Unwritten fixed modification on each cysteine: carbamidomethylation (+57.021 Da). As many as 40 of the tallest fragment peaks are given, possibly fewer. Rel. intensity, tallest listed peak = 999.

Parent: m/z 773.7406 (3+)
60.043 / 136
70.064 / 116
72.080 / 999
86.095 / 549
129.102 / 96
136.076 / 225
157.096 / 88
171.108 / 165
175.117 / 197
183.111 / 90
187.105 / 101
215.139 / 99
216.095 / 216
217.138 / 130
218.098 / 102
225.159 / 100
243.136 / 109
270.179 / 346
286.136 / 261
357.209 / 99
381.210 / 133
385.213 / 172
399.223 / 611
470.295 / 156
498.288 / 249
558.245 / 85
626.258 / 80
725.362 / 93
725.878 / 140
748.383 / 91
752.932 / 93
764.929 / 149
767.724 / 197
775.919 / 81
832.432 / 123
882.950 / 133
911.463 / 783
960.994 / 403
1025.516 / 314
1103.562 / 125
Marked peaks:
ion	m/z
Imm-P	70.064
Imm-V	72.080
Imm-L/I	86.095
internal-GV-CO	129.102
Imm-Y	136.076
internal-GV	157.096
y1	175.117
b3	270.179
b4-H2O	381.210
b4	399.223
a5	470.295
b5	498.288
p-H2O 3+	767.724
y14 2+	832.432
y15 2+	882.950
y16 2+	911.463
y17 2+	960.994
y18 2+	1025.516
y20 2+	1103.562
Possible sequences: {"LGVEVGTDVTMGIRPEDVYLR": 0.90}
Molecular formula: C101H167N27O33S
Theoretical neutral mass: 2318.1940 Da
Intensity explained: 69%
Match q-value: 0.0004
Source protein: ABC-type D-xylose/L-arabinose transporter (malK, I3R823)
Neutral mass: 2318.200 Da
Residues whose order the peaks leave open: G2-V3, D8-L20

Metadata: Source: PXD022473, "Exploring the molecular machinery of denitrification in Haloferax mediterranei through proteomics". The sample material stems from Haloferax mediterranei ATCC 33500. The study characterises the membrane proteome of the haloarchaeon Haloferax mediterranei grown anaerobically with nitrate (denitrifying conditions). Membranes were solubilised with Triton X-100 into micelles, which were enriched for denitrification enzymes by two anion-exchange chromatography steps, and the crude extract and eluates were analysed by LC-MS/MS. Sample details: strain: R-4 (ATCC 33500); material: membrane fraction (detergent micelles); genotype: wild type; treatment: anaerobic with 50 mM nitrate (denitrifying); time: 6 days anaerobic incubation; medium: 20% salt water with 0.5% yeast extract; extract: Triton X-100 solubilised membrane proteins; method: reversed-phase peptide LC, positive ESI QTOF, Auto MS/MS. The enzyme used for digestion was trypsin. Method used for fragmentation: CID.